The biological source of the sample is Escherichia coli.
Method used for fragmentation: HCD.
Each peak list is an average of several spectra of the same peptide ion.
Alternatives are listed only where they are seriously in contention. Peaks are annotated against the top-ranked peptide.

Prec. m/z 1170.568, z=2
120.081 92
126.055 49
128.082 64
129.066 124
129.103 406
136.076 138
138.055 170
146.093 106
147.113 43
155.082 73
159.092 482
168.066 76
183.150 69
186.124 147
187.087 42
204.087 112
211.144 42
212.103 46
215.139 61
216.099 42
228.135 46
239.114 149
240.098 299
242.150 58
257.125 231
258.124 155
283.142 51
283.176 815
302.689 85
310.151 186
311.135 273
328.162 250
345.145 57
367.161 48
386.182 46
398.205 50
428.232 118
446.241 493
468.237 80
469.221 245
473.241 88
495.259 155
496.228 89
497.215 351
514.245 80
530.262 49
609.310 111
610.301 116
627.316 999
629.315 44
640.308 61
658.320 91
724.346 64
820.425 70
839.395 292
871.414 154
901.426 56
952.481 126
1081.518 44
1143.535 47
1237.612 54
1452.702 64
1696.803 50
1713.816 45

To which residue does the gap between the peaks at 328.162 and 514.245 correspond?
Between the peaks lies a gap of 186.083, matching tryptophan (W), for which the residue mass is 186.079.

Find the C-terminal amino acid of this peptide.
Tyrosine (Y).

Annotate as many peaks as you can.
y2 +YY (345.15) | y3 +K (473.24) | y4 +G (530.26) | y7 +PDP (839.40) | y8 +L (952.48) | y9 +E (1081.52) | y11 +GV (1237.61) | y13 +SQ (1452.70) | b2 +QQ (257.13) | b3 +A (328.16) | b4 +W (514.25) | b15 (1713.82) | b2-18 (239.11) | b2-17 (240.10) | b3-18 (310.15) | b3-17 (311.14) | b4-18 (496.23) | b4-17 (497.22) | b5-18 (609.31) | b5-17 (610.30) | b6-17 (724.35) | b7-17 (871.41) | b15-17 (1696.80) | int. PG (155.08) | int. LP-28 (183.15) | int. GK (186.12) | int. LP (211.14) | int. SQ (216.10) | int. LN (228.14) | int. AW (258.12) | int. PGK (283.18) | int. PDPG (367.16) | int. QAW (386.18) | int. DPGK (398.21) | int. PGKY (446.24) | int. PDPGK (495.26) | int. PDPGKY (658.32) | immonium F (120.08) | immonium Y (136.08) | immonium W (159.09)

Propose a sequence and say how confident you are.
QQAWLNFSQGVELPDPGKYY
Assignment confidence: 0.99
Other contenders: none found